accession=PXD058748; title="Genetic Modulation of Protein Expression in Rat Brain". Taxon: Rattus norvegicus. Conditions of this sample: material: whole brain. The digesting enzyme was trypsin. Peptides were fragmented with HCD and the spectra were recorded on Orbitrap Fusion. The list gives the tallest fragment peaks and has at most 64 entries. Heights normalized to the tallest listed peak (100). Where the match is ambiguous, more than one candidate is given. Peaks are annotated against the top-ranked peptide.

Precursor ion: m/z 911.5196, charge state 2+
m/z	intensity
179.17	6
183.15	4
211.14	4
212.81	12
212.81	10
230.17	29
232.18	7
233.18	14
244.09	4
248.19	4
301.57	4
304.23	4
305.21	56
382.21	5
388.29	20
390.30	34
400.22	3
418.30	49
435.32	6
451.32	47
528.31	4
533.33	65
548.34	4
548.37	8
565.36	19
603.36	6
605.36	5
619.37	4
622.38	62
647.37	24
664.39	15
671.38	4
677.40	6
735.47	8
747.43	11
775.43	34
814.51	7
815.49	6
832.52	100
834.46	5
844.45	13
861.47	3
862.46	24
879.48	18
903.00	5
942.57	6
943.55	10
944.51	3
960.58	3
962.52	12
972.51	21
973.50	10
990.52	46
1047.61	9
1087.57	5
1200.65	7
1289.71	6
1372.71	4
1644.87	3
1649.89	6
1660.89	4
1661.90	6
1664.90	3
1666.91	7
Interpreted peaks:
451.32 → y1
565.36 → y2
622.38 → y3
735.47 → y4
832.52 → y5
960.58 → y6
1047.61 → y7
1289.71 → y9
418.30 → b1
533.33 → b2
647.37 → b3
775.43 → b4
862.46 → b5
990.52 → b6
1087.57 → b7
1200.65 → b8
548.34 → y2-NH3
605.36 → y3-NH3
815.49 → y5-NH3
943.55 → y6-NH3
844.45 → b5-H2O
972.51 → b6-H2O
973.50 → b6-NH3
390.30 → a1
619.37 → a3
747.43 → a4
834.46 → a5
962.52 → a6
903.00 → parent-NH3++
183.15 → PL-CO internal
211.14 → PL internal
382.21 → PLGN internal
305.21 → tag ion
Proposed sequence: (tmtpro)-IDNQSQPLGNK(tmtpro), secure
Molecular formula: C66[13C]14H134N18[15N]4O25
Calculated mass: 1821.0242 Da
Error: +0.3 ppm
Share of listed intensity explained: 75%
Backbone bonds with an ion: 10 of 10
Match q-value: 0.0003
Organism: Rattus norvegicus
Stretches of unproven order: none